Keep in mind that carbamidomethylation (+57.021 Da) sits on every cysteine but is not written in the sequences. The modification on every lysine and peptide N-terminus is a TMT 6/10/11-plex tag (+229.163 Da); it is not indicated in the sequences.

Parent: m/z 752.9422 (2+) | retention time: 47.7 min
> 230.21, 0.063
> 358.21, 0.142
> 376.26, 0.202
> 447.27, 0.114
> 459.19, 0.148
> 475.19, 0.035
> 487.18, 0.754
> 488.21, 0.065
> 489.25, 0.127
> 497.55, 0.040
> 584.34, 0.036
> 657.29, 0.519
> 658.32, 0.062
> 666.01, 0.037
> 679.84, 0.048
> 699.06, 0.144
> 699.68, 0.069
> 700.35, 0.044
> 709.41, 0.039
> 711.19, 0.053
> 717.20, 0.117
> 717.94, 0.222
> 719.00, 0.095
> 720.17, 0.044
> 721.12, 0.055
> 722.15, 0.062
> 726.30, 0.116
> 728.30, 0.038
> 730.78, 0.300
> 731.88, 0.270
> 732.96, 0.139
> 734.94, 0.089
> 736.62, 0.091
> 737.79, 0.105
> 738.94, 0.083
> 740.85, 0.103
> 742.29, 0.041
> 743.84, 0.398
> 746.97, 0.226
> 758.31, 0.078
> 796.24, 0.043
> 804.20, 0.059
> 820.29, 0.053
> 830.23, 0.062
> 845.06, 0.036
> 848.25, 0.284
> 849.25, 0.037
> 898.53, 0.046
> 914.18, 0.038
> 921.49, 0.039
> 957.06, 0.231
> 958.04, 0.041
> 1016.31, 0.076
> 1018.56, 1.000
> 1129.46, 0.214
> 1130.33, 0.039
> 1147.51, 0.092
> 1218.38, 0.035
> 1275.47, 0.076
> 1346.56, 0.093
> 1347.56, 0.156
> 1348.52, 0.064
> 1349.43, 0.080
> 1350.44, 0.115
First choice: GAEPYTPALK
Confidence in the match: confident
Chemical formula: C64[13C]8H115N13[15N]2O19 | Calculated mass: 1503.8703 Da | Share of listed intensity explained: 53% | Bonds covered: 7 of 9 | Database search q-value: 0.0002 | Protein's organism: Mus musculus | Neutral mass: 1503.870 Da | Order not shown by the fragments: G1-A2, P7-A8
Fragment ions:
m/z 358.21: b2 or y1-H2O
m/z 376.26: y1
m/z 459.19: a3
m/z 487.18: b3
m/z 488.21: b3 13C
m/z 489.25: y2
m/z 584.34: b4
m/z 657.29: y4
m/z 658.32: y4 13C
m/z 743.84: precursor-H2O++
m/z 758.31: y5
m/z 820.29: a6
m/z 830.23: b6-H2O
m/z 848.25: b6
m/z 849.25: b6 13C
m/z 921.49: y6
m/z 1016.31: b8
m/z 1018.56: y7
m/z 1129.46: b9
m/z 1130.33: b9 13C
m/z 1147.51: y8

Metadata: Organism of origin: Mus musculus. The proteins had been digested by trypsin. Frag. method: CID. The fragment scans are low resolution (about ±0.5 m/z).